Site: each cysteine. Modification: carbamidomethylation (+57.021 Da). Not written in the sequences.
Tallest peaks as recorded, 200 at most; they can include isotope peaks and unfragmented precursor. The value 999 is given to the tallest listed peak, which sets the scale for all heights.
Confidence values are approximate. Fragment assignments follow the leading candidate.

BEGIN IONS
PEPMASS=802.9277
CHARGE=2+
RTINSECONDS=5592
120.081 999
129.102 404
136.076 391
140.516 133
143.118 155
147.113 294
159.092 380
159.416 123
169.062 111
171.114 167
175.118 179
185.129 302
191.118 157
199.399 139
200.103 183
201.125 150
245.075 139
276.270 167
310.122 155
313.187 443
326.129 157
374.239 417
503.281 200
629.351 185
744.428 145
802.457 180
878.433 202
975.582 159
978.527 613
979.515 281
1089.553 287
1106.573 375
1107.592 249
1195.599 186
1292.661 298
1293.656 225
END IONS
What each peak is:
y1 +K: 147.113
y4 +GGL: 374.239
y5 +E: 503.281
y7 +QL: 744.428
y9 +SF: 978.527
y10 +Q: 1106.573
y11 +W: 1292.661
b2 +IA: 185.129
b3 +Q: 313.187
y1-H2O: 129.102
y10-NH3: 1089.553
internal-GL-CO: 143.118
internal-GL: 171.114
internal-AQ: 200.103
immonium F: 120.081
immonium W: 159.092
y11+i: 1293.656
Peptide: IAQWQSFQLEGGLK
Estimated confidence: 99%
Chemical formula: C74H113N19O21
Monoisotopic mass: 1603.8358 Da
Precursor error: +3.1 ppm
Intensity explained: 63%
Bond coverage: 8 of 13
Organism: Homo sapiens
Measured neutral mass: 1603.841 Da

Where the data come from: The sample comes from Homo sapiens. Conditions of this sample: material: wound fluid; clinical group: fingertip amputation wound; treatment: silicone finger cap. Digest: trypsin. Measurements were performed with Q Exactive HF as the instrument.